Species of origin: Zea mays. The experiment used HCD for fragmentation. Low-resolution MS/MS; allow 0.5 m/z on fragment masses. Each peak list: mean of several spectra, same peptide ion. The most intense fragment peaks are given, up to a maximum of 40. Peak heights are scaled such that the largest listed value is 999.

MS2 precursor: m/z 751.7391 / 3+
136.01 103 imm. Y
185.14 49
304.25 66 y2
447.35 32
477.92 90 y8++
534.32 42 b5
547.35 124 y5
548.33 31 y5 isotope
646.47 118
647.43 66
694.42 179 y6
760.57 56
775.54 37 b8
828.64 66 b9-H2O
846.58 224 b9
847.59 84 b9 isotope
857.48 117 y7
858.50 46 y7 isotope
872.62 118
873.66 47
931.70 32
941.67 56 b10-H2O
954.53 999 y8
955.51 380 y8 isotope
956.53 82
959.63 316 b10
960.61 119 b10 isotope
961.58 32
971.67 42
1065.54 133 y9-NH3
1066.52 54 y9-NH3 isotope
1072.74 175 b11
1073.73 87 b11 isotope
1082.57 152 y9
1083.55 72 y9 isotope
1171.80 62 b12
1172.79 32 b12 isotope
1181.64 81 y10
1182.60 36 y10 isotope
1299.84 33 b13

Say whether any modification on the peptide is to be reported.
Modifications to report: none.

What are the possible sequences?
SIPVHLAGAILVQPYFGGEER (0.99)

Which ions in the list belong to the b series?
b5, b8, b9, b10, b11, b12 and b13.

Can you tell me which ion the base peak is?
At m/z 954.53: y8, corresponding to the last 8 residues (PYFGGEER), charge 1+.

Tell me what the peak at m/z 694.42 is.
Assignment for m/z 694.42: y6, i.e. the last 6 residues (FGGEER), charge 1+.